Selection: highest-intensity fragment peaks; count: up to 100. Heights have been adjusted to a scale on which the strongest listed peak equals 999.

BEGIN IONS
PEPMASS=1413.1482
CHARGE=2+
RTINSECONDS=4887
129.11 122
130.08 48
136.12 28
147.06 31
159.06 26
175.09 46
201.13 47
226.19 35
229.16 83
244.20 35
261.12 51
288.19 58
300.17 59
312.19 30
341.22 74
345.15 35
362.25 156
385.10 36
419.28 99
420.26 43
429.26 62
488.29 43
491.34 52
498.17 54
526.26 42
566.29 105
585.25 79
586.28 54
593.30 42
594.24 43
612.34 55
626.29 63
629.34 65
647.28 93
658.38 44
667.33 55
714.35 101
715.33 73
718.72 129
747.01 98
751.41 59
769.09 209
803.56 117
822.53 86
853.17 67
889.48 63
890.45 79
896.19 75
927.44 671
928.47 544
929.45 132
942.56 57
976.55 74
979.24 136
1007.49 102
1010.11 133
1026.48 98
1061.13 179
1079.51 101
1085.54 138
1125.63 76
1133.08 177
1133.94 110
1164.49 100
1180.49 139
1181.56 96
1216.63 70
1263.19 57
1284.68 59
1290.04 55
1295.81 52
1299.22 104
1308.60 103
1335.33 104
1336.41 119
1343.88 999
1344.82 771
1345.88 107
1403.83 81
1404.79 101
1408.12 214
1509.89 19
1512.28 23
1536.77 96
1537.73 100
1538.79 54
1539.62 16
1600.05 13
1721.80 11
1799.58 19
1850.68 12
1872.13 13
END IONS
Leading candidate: VEAEDLGVYYCFQGSHVPYTFGGGTK selected as M+1
ID confidence: weak
Not ruled out: VEAEDLGVYYCFQ[Deamidated]GSHVPYTFGGGTK - very weak
Deamidation and a 13C precursor both add about 1 Da.
Observed mass: 2824.282 Da (M+1 peak)
What each peak is, assuming the first: [(129.11, "y1-H2O"), (136.12, "imm Y"), (147.06, "y1"), (201.13, "a2"), (229.16, "b2"), (288.19, "y3-NH3"), (300.17, "b3"), (345.15, "y4-NH3"), (362.25, "y4"), (419.28, "y5"), (429.26, "b4"), (526.26, "b5-H2O"), (566.29, "y6"), (629.34, "a6"), (667.33, "y7"), (714.35, "b7"), (718.72, "y14^2"), (927.44, "y9"), (976.55, "b9"), (1026.48, "y10"), (1079.51, "b19^2"), (1263.19, "y23^2"), (1403.83, "prec-H2O^2")]

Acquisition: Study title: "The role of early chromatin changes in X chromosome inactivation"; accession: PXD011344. Species sampled: Mus musculus. Conditions of this sample: strain: TX1072 female embryonic stem cell line or derived clone; material: embryonic stem cell nuclear extract; extract: anti-FLAG immunoprecipitation, on-bead digest. For digestion, trypsin was used. The peptide ions were fragmented by HCD; the mass spectrometer was Orbitrap Fusion. Low-resolution MS/MS; allow 0.5 m/z on fragment masses.